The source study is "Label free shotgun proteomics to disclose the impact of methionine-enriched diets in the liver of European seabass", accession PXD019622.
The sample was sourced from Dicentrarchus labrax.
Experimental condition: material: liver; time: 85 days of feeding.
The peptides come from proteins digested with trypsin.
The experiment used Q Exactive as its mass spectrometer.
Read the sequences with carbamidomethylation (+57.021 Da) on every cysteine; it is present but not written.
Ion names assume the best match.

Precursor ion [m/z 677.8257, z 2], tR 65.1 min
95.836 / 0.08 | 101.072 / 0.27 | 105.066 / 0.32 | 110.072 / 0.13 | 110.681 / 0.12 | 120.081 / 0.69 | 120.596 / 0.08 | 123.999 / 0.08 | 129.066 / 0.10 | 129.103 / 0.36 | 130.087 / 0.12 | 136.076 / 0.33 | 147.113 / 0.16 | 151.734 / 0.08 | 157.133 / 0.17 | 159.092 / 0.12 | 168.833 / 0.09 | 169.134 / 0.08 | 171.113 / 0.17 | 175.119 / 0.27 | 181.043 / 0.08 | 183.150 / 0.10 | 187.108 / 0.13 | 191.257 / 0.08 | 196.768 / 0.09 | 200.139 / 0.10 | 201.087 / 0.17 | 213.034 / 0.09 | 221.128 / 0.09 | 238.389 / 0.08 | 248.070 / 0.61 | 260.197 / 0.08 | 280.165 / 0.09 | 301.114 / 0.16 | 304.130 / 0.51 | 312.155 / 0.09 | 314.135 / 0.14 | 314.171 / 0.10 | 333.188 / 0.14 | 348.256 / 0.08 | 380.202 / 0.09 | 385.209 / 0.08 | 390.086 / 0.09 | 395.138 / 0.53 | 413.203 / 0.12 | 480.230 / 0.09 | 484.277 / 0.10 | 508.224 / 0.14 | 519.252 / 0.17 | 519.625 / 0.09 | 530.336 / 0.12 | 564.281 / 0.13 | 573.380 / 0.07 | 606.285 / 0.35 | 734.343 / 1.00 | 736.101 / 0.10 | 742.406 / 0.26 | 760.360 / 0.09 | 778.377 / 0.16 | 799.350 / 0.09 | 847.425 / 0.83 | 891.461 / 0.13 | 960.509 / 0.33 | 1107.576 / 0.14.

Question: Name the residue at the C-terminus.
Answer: Arginine, written R.

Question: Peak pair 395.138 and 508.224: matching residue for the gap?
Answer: The residue matching the gap of 113.086 is leucine or isoleucine (L/I), residue mass 113.084.

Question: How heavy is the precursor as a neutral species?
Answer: It comes to 1353.637 Da, via (m/z − 1.00728) × 2.

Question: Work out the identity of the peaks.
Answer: GA-CO internal at 101.07 | immonium F at 120.08 | GA internal at 129.07 | LG internal at 171.11 | y1 at 175.12 | b2 at 248.07 | y3 at 333.19 | b3 at 395.14 | a4 at 480.23 | b4 at 508.22 | y5 at 519.25 | y6 at 606.29 | y8 at 734.34 | y9 at 847.43 | y10 at 960.51 | y11 at 1107.58

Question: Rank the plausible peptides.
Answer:
- SCFILGASGETGR, probability 0.99

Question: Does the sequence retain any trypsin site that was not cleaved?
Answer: None.